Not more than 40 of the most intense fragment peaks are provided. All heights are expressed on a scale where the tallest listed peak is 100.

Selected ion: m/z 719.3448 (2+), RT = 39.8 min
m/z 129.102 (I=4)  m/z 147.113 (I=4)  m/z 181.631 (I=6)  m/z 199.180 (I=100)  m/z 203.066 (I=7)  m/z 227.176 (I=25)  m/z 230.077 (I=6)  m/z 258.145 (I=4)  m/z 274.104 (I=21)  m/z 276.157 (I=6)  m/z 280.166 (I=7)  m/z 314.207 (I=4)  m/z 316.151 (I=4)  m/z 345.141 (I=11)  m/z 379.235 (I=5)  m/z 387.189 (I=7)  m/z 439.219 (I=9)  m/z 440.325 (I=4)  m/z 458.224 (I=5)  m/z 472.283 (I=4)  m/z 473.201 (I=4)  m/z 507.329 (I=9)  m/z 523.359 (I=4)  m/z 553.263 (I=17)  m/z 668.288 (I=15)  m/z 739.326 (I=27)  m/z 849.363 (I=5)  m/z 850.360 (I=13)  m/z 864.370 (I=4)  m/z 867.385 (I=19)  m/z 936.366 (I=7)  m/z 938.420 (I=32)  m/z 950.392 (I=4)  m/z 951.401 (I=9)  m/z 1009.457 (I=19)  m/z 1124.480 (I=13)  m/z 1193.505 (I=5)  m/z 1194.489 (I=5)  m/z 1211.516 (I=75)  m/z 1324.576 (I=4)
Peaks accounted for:
| m/z | ion |
|---|---|
| 129.102 | y1-H2O+ |
| 147.113 | y1+ |
| 199.180 | a2+ |
| 203.066 | int. SD |
| 227.176 | b2+ |
| 230.077 | int. DN |
| 258.145 | y2-H2O+ |
| 274.104 | int. SDA |
| 276.157 | y2+ |
| 314.207 | b3+ |
| 316.151 | int. ISD |
| 345.141 | int. SDAA |
| 387.189 | int. ISDA |
| 439.219 | y3+ |
| 553.263 | y4+ |
| 668.288 | y5+ |
| 739.326 | y6+ |
| 850.360 | y7-NH3+ |
| 867.385 | y7+ |
| 938.420 | y8+ |
| 1009.457 | y9+ |
| 1124.480 | y10+ |
| 1193.505 | y11-H2O+ |
| 1194.489 | y11-NH3+ |
| 1211.516 | y11+ |
Sequence: LISDAAQADNYEK (high)
PTMs: none
Molecular formula: C61H96N16O24
Calculated monoisotopic mass: 1436.6783 Da
Backbone bonds with an ion: 11 of 12
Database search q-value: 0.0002
Organism: Arabidopsis thaliana
Observed mass: 1436.675 Da

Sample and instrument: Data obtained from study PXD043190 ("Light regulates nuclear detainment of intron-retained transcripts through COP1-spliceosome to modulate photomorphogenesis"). Sample: Arabidopsis thaliana. Sample conditions: genotype: DCS2 overexpression (YFP tag); treatment: immunoprecipitation bait DCS2 (YFP tag). Digestion: trypsin. The instrument in this experiment was Orbitrap Fusion; ions were fragmented by HCD.